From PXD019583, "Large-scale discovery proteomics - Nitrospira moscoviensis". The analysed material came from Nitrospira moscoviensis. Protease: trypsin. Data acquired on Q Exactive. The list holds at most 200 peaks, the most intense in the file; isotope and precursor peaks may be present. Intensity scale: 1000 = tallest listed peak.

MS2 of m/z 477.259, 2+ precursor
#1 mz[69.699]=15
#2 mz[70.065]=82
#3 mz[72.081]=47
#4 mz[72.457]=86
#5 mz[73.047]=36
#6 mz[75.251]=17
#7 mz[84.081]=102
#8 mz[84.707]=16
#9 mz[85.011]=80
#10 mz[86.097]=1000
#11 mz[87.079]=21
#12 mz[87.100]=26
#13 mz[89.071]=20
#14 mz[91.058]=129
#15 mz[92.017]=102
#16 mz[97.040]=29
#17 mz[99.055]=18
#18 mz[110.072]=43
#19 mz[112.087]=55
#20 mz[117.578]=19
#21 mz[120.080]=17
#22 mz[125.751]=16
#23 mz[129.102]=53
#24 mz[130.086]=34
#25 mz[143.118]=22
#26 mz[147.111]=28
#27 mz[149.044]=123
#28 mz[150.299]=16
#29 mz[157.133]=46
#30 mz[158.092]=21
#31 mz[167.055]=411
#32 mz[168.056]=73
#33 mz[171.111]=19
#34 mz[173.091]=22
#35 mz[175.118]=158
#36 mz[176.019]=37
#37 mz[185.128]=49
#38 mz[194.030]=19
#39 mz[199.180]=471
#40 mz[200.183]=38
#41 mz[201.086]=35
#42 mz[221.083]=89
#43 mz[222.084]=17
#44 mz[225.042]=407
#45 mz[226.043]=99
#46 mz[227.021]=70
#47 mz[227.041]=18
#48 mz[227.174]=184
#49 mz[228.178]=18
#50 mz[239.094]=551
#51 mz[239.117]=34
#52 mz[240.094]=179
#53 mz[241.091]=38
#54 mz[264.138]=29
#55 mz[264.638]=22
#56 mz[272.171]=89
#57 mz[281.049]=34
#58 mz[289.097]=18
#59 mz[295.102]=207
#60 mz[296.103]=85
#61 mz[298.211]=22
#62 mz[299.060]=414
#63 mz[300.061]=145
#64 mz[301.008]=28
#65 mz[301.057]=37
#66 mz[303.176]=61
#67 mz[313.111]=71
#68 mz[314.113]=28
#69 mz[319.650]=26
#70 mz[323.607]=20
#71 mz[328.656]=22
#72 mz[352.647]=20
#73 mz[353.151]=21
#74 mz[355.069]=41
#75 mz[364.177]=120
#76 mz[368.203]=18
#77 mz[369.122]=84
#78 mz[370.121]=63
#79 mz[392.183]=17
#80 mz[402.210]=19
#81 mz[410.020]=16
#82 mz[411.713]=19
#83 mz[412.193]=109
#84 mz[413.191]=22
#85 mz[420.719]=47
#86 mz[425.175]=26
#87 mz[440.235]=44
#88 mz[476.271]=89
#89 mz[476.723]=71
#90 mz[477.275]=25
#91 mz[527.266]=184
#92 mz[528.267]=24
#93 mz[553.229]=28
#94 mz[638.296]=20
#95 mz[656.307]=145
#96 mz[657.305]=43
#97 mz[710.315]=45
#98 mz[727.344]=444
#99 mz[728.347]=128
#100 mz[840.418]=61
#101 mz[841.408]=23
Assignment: LLAESHQR (prob. 99%)
Mods: none
Chemical formula: C40H68N14O13
Backbone bonds with an ion: 7 of 7
Residues the ladder does not order: none
Fragment annotation: 86.097 imm(L/I), 87.100 imm(L/I) 13C, 110.072 imm(H), 112.087 imm(R-NH3), 157.133 internal-LA-CO, 158.092 y1-NH3, 173.091 internal-AE-CO, 175.118 y1, 185.128 internal-LA, 199.180 a2, 200.183 a2 13C, 201.086 internal-AE, 227.174 b2, 228.178 b2 13C, 264.138 y4(2+), 298.211 b3, 303.176 y2, 319.650 y5-H2O(2+), 328.656 y5(2+), 364.177 y6(2+), 411.713 y7-H2O(2+), 420.719 y7(2+), 425.175 internal-AESH, 440.235 y3, 527.266 y4, 528.267 y4 13C, 638.296 y5-H2O, 656.307 y5, 657.305 y5 13C, 710.315 y6-NH3, 727.344 y6, 728.347 y6 13C